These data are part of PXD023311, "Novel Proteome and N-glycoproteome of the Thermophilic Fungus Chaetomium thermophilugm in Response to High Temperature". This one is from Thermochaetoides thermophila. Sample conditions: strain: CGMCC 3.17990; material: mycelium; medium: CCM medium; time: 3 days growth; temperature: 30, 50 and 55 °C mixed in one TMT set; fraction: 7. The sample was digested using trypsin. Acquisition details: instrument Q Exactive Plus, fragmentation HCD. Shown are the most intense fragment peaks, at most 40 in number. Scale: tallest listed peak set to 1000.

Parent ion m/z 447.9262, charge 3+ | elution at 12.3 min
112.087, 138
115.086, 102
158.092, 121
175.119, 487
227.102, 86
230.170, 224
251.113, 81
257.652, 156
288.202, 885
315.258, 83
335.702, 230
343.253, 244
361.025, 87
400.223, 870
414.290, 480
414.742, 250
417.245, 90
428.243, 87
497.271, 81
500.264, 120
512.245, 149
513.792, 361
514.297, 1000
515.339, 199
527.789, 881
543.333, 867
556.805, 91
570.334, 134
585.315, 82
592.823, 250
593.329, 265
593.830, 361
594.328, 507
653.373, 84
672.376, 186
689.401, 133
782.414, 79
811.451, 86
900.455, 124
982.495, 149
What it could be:
#1 [TMT6plex]-LAEERPEIR, 99%
Mods: a TMT 6/10/11-plex tag on the N-terminus
Chemical formula: C55[13C]4H101N16[15N]O18
Matched intensity: 76%
Protein match: Trehalase (CTHT_0062430, G0SE50)
Taxon: Chaetomium thermophilum
Observed mass: 1340.757 Da
Assignments: 112.09 immonium R-NH3; 158.09 y1-NH3+; 175.12 y1+; 227.10 int(PE); 230.17 intact tag; 257.65 y4++; 288.20 y2+; 315.26 a1+; 335.70 y5++; 343.25 b1+; 400.22 y6++; 414.29 b2+; 414.74 b5++; 417.25 y3+; 497.27 y4-NH3+; 500.26 y8++; 512.25 int(EERP); 514.30 y4+; 515.34 a3+; 527.79 b7++; 543.33 b3+; 653.37 y5-NH3+; 672.38 b4+; 782.41 y6-NH3+; 811.45 b5-NH3+; 982.50 y8-NH3+